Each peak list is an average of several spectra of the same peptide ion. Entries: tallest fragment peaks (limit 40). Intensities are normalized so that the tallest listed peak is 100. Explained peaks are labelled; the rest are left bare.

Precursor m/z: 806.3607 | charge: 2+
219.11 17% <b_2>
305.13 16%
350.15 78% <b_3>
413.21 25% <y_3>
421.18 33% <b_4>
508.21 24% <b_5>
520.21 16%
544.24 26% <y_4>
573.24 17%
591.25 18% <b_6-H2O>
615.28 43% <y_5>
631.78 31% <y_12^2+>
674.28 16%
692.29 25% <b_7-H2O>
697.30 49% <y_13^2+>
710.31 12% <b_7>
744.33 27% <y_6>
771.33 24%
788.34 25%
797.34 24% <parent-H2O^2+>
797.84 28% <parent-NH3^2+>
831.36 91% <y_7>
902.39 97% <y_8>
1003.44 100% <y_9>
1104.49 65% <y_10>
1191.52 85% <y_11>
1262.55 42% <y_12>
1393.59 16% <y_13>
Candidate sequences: {"AFMASTTASEAMHEK": 0.99}
PTMs: none
Explained intensity: 89%

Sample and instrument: Organism(s): Zea mays. These are CID spectra.